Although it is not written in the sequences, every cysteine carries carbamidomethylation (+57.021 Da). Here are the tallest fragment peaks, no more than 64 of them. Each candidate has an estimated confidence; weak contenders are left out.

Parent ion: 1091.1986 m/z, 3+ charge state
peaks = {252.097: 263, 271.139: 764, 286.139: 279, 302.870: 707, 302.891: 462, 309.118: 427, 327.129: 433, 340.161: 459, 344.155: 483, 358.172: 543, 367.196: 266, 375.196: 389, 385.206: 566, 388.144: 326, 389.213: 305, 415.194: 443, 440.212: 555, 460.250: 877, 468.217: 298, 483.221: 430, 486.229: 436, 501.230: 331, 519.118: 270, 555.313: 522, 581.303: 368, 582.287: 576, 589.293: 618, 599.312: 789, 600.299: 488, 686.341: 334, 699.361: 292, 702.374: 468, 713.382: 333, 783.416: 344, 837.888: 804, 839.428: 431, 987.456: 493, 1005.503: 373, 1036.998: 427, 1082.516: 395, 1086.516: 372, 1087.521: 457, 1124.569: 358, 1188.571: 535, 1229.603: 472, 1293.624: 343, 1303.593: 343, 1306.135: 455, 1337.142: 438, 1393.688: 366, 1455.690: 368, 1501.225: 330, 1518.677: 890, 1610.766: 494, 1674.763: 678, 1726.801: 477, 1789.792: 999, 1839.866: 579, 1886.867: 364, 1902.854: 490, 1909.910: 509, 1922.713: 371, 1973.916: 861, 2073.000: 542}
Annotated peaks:
271.139 → b3
286.139 → GDL internal
340.161 → b4-H2O
344.155 → QSQ internal
358.172 → b4
385.206 → GDLV internal
389.213 → y3
415.194 → AQSQ internal
460.250 → y4
468.217 → b5-H2O
486.229 → b5
581.303 → b6-H2O
582.287 → b6-NH3
589.293 → y5
599.312 → b6
686.341 → b7
702.374 → y6
837.888 → y15++
839.428 → y7
1036.998 → y19++
1082.516 → b11-H2O
1086.516 → y20++
1087.521 → y9
1124.569 → y10-CH4SO
1188.571 → y10
1293.624 → y24++
1303.593 → y11
1337.142 → y25++
1393.688 → y26++
1501.225 → y28++
1518.677 → y13
1610.766 → y15-CH4SO
1674.763 → y15
1789.792 → y16
1902.854 → y17
1909.910 → y18-CH4SO
1973.916 → y18
2073.000 → y19
ID: AAQSQLSQ[+0.9840]GDLVVAIDGVNTDTM[+15.9949]THLEAQNK
How sure: tentative

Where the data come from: Organism: Mus musculus. Conditions of this sample: genotype: wild type; treatment: anti-MCCA antibody pull-down. Proteins were digested with trypsin. Spectra were acquired by HCD fragmentation; the instrument was Q Exactive.